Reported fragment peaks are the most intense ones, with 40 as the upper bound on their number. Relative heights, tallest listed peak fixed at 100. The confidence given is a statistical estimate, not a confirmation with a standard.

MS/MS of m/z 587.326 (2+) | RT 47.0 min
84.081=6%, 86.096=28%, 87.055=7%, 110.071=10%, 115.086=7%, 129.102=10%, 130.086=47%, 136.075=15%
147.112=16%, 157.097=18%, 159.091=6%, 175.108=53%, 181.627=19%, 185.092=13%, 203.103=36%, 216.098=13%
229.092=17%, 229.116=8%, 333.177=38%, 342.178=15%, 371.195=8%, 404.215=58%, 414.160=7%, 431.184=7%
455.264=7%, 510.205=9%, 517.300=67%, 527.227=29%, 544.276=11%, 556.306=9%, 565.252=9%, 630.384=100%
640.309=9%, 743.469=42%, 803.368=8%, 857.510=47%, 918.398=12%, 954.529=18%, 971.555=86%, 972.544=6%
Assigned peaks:
- 84.08: imm(K-NH3)
- 86.10: imm(L/I)
- 87.06: imm(N)
- 129.10: y1-H2O
- 130.09: y1-NH3
- 147.11: y1
- 175.11: a2
- 185.09: b2-H2O
- 203.10: b2
- 216.10: TN internal
- 229.09: NN internal
- 333.18: y3
- 342.18: NNL internal
- 371.20: LAGE internal
- 404.22: y4
- 414.16: b4-NH3
- 455.26: NNLL internal
- 517.30: y5
- 544.28: b5
- 630.38: y6
- 743.47: y7
- 857.51: y8
- 954.53: y9-NH3
- 971.56: y9
Candidates: {"TTNNLLLAGEK": "firm"}
Mods: none
Elemental formula: C50H88N14O18
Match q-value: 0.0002
Source protein: Aspartokinase 1, chloroplastic (AK1, Q9LYU8)
Residues: 128-138
Organism: Arabidopsis thaliana
Observed mass: 1172.637 Da
Order not fixed by the main ion series: G9-E10

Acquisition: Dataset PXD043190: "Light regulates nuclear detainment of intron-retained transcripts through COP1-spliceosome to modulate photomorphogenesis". Species sampled: Arabidopsis thaliana. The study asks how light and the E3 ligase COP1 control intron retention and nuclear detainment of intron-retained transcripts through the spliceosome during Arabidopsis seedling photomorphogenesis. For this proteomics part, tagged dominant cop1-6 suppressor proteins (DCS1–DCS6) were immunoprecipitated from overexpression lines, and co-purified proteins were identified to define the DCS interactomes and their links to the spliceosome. Sample details: genotype: DCS3 overexpression (HA tag); treatment: immunoprecipitation bait DCS3 (HA tag). The sample was digested using trypsin. Instrument used: Orbitrap Fusion. Fragmentation used: HCD.